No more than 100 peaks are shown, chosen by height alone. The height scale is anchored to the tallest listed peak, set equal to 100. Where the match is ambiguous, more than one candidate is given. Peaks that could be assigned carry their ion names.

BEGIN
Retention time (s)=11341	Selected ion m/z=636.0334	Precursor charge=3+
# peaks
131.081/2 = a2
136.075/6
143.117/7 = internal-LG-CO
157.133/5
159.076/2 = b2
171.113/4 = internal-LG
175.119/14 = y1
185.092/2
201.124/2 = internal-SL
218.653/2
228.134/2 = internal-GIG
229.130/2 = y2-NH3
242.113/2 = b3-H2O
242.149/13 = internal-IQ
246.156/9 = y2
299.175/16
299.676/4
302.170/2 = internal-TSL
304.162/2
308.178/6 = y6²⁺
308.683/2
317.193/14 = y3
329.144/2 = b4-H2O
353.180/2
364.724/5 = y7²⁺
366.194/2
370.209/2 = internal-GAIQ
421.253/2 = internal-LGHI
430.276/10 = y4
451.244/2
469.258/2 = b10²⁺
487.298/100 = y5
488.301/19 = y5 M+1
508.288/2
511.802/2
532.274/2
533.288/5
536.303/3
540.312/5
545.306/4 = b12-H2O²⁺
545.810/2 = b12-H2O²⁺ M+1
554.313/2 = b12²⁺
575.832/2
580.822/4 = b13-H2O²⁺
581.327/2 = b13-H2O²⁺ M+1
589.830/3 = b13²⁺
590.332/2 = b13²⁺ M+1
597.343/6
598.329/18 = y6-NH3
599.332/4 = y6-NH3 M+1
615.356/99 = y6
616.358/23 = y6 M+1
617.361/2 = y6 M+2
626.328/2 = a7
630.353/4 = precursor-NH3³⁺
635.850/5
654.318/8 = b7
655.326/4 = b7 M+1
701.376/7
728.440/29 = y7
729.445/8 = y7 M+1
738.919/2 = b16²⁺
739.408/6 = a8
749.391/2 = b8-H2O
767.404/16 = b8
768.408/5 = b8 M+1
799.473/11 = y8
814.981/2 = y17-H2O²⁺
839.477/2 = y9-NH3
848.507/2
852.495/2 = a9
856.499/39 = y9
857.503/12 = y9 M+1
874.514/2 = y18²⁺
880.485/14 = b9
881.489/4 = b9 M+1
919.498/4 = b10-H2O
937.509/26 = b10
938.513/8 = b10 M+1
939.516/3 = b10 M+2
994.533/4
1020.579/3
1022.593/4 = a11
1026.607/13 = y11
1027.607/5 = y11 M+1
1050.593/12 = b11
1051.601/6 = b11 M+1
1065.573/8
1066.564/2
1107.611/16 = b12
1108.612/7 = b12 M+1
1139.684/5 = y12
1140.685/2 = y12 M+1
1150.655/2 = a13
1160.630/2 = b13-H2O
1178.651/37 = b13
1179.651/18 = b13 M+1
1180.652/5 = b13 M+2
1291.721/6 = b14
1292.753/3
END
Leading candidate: GTTSLGHIIGIGAIQGLAAR (very high)
PTMs: none | Molecular formula: C83H144N26O25 | Error: -0.6 ppm | Cleavages seen: 14 of 19 | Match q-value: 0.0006 | Observed mass: 1905.078 Da | Specificity: one end was not made by the enzyme | Residues whose order the peaks leave open: G1-T2, T3-H7

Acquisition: Recorded for this sample: organism: Synechococcus; treatment: uninfected. Digest: trypsin. Spectra were recorded on Q Exactive using HCD fragmentation.